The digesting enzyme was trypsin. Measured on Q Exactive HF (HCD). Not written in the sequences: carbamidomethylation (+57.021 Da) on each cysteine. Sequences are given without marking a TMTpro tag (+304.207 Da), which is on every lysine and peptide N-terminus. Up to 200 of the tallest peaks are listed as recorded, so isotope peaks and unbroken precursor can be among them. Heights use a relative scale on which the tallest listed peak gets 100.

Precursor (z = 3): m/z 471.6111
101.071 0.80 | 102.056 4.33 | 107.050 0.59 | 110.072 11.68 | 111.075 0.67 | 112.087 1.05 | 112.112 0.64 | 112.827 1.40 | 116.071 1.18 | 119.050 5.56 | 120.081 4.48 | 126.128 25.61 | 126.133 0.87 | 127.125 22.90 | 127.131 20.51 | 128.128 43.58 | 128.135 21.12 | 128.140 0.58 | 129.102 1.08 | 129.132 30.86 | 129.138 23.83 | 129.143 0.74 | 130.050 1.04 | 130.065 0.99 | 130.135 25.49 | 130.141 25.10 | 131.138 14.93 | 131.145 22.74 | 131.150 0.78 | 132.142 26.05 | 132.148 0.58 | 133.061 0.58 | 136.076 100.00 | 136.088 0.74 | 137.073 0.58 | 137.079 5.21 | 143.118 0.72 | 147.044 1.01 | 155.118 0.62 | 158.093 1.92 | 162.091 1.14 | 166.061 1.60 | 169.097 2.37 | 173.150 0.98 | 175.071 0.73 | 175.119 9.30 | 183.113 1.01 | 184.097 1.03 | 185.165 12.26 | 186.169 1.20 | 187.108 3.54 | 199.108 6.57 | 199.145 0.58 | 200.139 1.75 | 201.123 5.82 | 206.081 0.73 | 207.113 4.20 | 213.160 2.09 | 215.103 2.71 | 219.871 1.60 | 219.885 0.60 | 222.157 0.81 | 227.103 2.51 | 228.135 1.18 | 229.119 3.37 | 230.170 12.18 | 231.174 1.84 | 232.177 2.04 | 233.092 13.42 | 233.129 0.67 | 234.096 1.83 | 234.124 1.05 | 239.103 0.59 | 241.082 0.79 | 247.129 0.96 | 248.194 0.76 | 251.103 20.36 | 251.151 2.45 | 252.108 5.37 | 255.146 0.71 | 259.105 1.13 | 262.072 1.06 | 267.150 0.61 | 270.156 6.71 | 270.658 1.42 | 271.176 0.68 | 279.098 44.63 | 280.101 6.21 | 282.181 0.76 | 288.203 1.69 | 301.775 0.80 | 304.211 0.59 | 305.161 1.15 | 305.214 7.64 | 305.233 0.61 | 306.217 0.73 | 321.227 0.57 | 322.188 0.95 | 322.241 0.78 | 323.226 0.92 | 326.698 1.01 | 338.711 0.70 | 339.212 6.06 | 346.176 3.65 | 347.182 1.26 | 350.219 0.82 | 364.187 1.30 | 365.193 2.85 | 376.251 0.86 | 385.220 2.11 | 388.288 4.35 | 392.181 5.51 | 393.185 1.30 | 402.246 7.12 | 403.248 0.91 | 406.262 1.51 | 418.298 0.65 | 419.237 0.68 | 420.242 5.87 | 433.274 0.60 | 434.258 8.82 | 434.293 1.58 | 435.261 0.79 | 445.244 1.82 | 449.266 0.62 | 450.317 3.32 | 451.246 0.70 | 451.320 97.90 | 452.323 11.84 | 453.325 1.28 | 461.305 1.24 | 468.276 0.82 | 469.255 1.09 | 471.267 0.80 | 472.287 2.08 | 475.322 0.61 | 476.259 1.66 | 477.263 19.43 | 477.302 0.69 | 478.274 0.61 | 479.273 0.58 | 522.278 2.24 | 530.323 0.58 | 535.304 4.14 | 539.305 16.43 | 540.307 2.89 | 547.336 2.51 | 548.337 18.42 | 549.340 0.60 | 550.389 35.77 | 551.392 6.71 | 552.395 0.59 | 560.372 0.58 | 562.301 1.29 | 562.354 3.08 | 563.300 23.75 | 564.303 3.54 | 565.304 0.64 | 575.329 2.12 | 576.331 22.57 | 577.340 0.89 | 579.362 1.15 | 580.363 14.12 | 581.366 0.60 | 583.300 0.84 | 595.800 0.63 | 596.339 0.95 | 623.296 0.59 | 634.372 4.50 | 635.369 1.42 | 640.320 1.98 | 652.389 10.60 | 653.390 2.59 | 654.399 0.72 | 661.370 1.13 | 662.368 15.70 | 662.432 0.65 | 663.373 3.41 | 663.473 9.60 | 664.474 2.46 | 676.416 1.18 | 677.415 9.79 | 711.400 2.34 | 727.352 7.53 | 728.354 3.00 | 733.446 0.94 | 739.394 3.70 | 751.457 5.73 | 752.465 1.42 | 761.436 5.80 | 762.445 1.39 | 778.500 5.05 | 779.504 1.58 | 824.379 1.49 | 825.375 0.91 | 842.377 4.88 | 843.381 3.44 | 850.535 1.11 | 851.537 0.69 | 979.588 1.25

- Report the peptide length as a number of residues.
  9 residues in total.

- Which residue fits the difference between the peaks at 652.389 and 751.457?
  With a residue mass of 99.068, valine (V) matches the gap of 99.068.

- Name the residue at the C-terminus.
  Arginine [R].

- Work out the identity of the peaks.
  - 175.119: y1
- 288.203: y2
- 402.246: y3
- 539.305: y4
- 270.156: y4++
- 652.389: y5
- 326.698: y5++
- 751.457: y6
- 434.258: b1
- 563.300: b2
- 662.368: b3
- 761.436: b4
- 158.093: y1-NH3
- 271.176: y2-NH3
- 385.220: y3-NH3
- 522.278: y4-NH3
- 406.262: a1
- 535.304: a2
- 634.372: a3
- 733.446: a4
- 102.056: Imm-E
- 110.072: Imm-H
- 112.087: Imm-R-NH3
- 305.214: tag ion
- 126.128: reporter
- 126.133: reporter
- 127.125: reporter
- 127.131: reporter
- 128.128: reporter
- 128.135: reporter
- 128.140: reporter
- 129.132: reporter
- 129.138: reporter
- 129.143: reporter
- 130.135: reporter
- 130.141: reporter
- 131.138: reporter
- 131.145: reporter
- 131.150: reporter
- 132.142: reporter
- 132.148: reporter
- 111.075: Imm-H 13C
- 270.658: y4++ 13C
- 306.217: tag ion 13C
- 403.248: y3 13C
- 435.261: b1 13C
- 540.307: y4 13C
- 564.303: b2 13C
- 565.304: b2 13C2
- 653.390: y5 13C
- 654.399: y5 13C2
- 663.373: b3 13C
- 752.465: y6 13C
- 762.445: b4 13C

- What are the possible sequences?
  EEVVIHNIR
Reliability: 0.99
Next best: nothing close